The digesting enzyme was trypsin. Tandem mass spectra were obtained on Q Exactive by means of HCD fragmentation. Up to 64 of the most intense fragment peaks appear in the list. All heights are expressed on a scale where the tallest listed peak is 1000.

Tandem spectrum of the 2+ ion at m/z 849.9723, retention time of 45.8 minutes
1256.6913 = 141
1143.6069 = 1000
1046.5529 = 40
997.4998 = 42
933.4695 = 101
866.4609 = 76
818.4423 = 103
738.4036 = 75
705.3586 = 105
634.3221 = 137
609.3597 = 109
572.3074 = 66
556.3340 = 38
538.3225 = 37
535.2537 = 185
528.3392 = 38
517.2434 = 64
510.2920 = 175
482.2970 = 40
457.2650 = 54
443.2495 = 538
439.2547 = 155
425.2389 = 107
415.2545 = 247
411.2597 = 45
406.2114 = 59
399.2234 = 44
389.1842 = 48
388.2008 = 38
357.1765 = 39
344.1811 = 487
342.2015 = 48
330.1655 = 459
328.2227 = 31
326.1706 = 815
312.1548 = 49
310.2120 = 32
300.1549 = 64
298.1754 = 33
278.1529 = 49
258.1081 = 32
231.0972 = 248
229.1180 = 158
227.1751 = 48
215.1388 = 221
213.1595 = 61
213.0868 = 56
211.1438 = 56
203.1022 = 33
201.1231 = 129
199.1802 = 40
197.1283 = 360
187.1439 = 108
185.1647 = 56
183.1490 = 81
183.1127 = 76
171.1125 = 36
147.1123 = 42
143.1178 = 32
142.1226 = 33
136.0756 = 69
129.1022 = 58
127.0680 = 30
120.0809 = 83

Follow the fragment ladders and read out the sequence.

Precursor neutral mass is 1697.930 Da (m/z 849.9723, charge state 2+).

Reading from the C-terminal end, the y series starts at water plus a proton (19.018):
y1 147.1123: +128.0945 = K
y2 278.1529: +131.0406 = M
y3 406.2114: +128.0585 = Q
y4 535.2537: +129.0423 = E
y5 634.3221: +99.0684 = V
y6 705.3586: +71.0365 = A
y7 818.4423: +113.0837 = L/I
y8 933.4695: +115.0272 = D
y9 1046.5529: +113.0834 = L/I
y10 1143.6069: +97.0540 = P
y11 1256.6913: +113.0844 = L/I
Step from the final y ion to the whole peptide (MH+): 442.25 = an unassigned stretch

The b-ion series, read from the N-terminus, with a start of 1.007 (one proton):
b2 215.1388: +214.1315 = a mass that would fit L/I + T
b3 344.1811: +129.0423 = E
b4 443.2495: +99.0684 = V
b5 556.3340: +113.0845 = L/I

What the steps support is {214.1315}EVLPLDLAVEQMK; they leave the rest open. Mass does not tell L from I, so L stands for either.

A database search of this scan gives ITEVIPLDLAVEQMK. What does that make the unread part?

- IT: calculated 214.132, observed 214.1315
Total: 1697.927 Da calculated, 1697.930 Da from the precursor.

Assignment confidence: secure
Labelled peaks:
- y10, 1143.6069
- b3-H2O, 326.1706
- b4, 443.2495
- b3, 344.1811
- internal TEV, 330.1655
- b2-H2O, 197.1283
- internal TE, 231.0972
- a4, 415.2545
- b2, 215.1388
- y4, 535.2537
- internal PLDLA, 510.2920
- internal EV, 229.1180
- internal EVIP, 439.2547
- y11, 1256.6913
- y5, 634.3221
- internal EV-CO, 201.1231
- internal PLDLAV, 609.3597
- a2, 187.1439
- b4-H2O, 425.2389
- y6, 705.3586
- y7, 818.4423
- y8, 933.4695
- internal IP-CO, 183.1490
- y10++, 572.3074
- y4-H2O, 517.2434
- internal DLA, 300.1549
- internal VI, 213.1595
- y3, 406.2114
- y1-H2O, 129.1022
- internal TE-H2O, 213.0868
- internal VI-CO, 185.1647
- internal IP, 211.1438
- y2, 278.1529
- internal TEV-H2O, 312.1548
- internal EVI, 342.2015
- y3-NH3, 389.1842
- internal DLAV, 399.2234
- y1, 147.1123
- y9, 1046.5529
- internal VEQ, 357.1765
- a5, 528.3392
- b5, 556.3340
- y3-H2O, 388.2008
- b5-H2O, 538.3225
- internal AV, 171.1125
- internal TE-CO, 203.1022
- internal VIP, 310.2120
- internal EQ, 258.1081
- internal AV-CO, 143.1178